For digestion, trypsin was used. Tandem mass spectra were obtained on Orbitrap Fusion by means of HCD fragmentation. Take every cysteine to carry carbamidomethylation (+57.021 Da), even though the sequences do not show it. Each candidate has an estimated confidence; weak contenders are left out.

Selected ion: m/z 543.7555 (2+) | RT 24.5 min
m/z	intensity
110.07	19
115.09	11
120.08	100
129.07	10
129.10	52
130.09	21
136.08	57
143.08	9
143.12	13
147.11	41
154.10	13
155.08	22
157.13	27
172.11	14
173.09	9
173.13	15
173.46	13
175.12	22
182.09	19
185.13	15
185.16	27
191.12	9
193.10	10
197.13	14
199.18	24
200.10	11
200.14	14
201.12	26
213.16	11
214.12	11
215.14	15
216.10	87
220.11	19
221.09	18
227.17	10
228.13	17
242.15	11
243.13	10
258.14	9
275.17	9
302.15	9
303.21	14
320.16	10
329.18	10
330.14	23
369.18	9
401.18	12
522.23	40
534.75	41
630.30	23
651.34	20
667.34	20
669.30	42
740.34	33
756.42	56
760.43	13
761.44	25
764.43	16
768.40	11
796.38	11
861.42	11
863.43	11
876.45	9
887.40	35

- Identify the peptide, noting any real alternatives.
  - QAFAFGCGTK [very high]

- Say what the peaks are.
  Imm-F (120.08), y1-H2O (129.10), y6 (669.30), y1 (147.11), precursor-H2O++ (534.75), y5 (522.23), y8 (887.40), y7 (740.34), b3-NH3 (330.14), y1-NH3 (130.09), b2-H2O (182.09), a2 (172.11), b4-NH3 (401.18), b2 (200.10)

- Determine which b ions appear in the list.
  b2.

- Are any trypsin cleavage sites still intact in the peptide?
  No missed cleavages.

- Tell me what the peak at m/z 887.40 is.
  You are looking at y8 at m/z 887.40, which corresponds to the last 8 residues (FAFGCGTK), charge 1+.